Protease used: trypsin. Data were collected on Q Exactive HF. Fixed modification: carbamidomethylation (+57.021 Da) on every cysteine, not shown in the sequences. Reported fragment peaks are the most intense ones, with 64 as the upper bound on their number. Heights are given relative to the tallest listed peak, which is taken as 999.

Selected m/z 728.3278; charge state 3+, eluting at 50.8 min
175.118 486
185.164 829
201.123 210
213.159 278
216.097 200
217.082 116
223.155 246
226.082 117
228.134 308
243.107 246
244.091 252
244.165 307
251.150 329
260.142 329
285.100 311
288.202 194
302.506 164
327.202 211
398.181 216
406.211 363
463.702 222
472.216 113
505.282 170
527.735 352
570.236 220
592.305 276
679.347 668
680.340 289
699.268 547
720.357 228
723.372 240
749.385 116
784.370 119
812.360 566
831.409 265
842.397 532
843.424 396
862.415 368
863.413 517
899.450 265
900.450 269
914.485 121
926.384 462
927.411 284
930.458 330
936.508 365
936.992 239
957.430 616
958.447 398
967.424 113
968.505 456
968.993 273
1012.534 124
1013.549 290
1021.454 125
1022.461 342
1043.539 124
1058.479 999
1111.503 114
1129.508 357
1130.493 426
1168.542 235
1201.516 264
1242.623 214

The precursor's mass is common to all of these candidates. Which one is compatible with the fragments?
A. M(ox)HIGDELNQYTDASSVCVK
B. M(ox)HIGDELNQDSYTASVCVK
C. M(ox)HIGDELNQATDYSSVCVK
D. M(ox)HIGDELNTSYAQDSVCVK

Answer: C (M(ox)HIGDELNQATDYSSVCVK). The number of matched b and y ions is 12 for A, 11 for B, 15 for C and 9 for D.

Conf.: 99%
Annotated peaks: 285.100 [b2], 398.181 [b3], 406.211 [y3], 463.702 [b8 2+], 505.282 [y4], 527.735 [b9 2+], 570.236 [b5], 592.305 [y5], 679.347 [y6], 699.268 [b6], 812.360 [b7], 842.397 [y7], 957.430 [y8], 1058.479 [y9], 1111.503 [y10-H2O], 1129.508 [y10]